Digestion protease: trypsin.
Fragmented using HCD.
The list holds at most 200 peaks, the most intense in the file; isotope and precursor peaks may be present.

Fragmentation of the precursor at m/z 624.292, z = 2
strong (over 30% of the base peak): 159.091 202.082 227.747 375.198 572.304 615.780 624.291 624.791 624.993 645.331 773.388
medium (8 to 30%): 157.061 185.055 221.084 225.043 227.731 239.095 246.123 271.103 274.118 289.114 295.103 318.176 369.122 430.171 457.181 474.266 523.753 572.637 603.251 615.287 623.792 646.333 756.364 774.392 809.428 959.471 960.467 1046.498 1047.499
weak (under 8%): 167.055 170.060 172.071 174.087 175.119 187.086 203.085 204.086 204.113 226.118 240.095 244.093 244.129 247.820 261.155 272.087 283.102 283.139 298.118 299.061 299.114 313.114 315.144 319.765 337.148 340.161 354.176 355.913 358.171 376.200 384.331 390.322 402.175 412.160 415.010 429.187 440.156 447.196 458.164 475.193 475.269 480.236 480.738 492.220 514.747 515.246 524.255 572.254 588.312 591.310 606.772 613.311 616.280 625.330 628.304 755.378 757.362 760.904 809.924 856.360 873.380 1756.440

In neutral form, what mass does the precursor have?
From (m/z − 1.00728) × 2 we get 1246.569 Da.

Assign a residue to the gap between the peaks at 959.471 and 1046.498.
Peak-to-peak difference 87.027; matches serine (S), residue mass 87.032.

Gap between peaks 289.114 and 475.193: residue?
A gap of 186.079 fits tryptophan (W), residue mass 186.079.

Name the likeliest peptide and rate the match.
SNSWQGNVGGNK (0.99)

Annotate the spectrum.
- Imm-W, 159.091
- int(GN), 172.071
- a2, 174.087
- b2-NH3, 185.055
- b2, 202.082
- b2 iso1, 203.085
- y2-NH3, 244.129
- int(SW-CO), 246.123
- y2, 261.155
- b3-H2O, 271.103
- b3-NH3, 272.087
- int(SW), 274.118
- b3, 289.114
- int(WQ), 315.144
- y3, 318.176
- y4-NH3, 358.171
- y4, 375.198
- y4 iso1, 376.200
- int(SWQ), 402.175
- a4, 447.196
- b4-H2O, 457.181
- b4-NH3, 458.164
- y5, 474.266
- b4, 475.193
- y5 iso1, 475.269
- y9++, 480.236
- y10-H2O++, 514.747
- y10-H2O++ iso1, 515.246
- y10++, 523.753
- y10++ iso1, 524.255
- y6, 588.312
- b5, 603.251
- p-H2O++, 615.287
- p-NH3++, 615.780
- p-NH3++ iso1, 616.280
- p++, 624.291
- p++ iso1, 624.791
- y7-NH3, 628.304
- y7, 645.331
- y7 iso1, 646.333
- y8-NH3, 756.364
- y8-NH3 iso1, 757.362
- y8, 773.388
- y8 iso1, 774.392
- b8-NH3, 856.360
- b8, 873.380
- y9, 959.471
- y9 iso1, 960.467
- y10, 1046.498
- y10 iso1, 1047.499